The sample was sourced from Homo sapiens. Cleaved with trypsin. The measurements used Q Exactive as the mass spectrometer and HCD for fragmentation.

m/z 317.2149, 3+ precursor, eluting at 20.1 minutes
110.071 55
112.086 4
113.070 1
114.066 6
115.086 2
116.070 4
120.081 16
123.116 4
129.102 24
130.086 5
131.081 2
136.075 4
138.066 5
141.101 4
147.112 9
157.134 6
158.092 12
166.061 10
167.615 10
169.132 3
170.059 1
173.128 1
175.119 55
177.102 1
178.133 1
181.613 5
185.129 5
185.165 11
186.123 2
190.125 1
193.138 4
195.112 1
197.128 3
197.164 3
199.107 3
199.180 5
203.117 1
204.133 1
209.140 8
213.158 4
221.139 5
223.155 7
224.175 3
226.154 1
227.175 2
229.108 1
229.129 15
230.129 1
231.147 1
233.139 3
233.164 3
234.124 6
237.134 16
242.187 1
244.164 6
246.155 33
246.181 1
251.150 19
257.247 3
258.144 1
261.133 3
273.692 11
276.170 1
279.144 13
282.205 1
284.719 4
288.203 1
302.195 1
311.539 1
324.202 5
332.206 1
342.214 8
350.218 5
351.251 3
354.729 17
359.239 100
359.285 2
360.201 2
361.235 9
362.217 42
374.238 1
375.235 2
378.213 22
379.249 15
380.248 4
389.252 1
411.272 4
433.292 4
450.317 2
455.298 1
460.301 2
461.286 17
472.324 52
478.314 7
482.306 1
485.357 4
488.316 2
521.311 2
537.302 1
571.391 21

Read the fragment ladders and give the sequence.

The neutral mass of the precursor (m/z 317.2149, 3+) is 948.623 Da.

y ions in order from the C-terminus, measured from water plus a proton (19.018):
y1 175.119: +156.101 = R
y2 246.155: +71.036 = A
y3 359.239: +113.084 = L/I
y4 472.324: +113.085 = L/I
y5 571.391: +99.067 = V
The whole peptide (MH+) lies 378.24 above the last y ion, matching unidentified residues

b fragments, read from the N-terminus, starting with one proton (1.007):
b2 242.187: +241.180 = tentatively K + L/I, order unknown
b3 379.249: +137.062 = H
b4 478.314: +99.065 = V

Reading, N- to C-terminus: {241.180}HVLLAR (unresolved stretches are given as masses). Any L could be I.

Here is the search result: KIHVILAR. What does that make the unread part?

241.180: KI, 241.179 by calculation
Its calculated mass is 948.623 Da, and the precursor gives 948.623.

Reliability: confident, 99%
Assignments: 175.119 y1, 246.155 y2, 359.239 y3, 472.324 y4, 571.391 y5, 354.729 y6^2+, 411.272 y7^2+, 242.187 b2, 379.249 b3, 190.125 b3^2+, 478.314 b4, 158.092 y1-17, 229.129 y2-17, 342.214 y3-17, 455.298 y4-17, 224.175 b2-18, 361.235 b3-18, 362.217 b3-17, 181.613 b3-17^2+, 460.301 b4-18, 461.286 b4-17, 231.147 b4-17^2+, 351.251 a3, 450.317 a4, 311.539 prec-17^3+, 157.134 int. LA-28, 185.129 int. LA, 185.165 int. VI-28, 199.180 int. IL-28, 209.140 int. HV-28, 213.158 int. VI, 223.155 int. IH-28, 227.175 int. IL, 237.134 int. HV, 251.150 int. IH, 350.218 int. IHV, 110.071 immonium H, 112.086 immonium R-17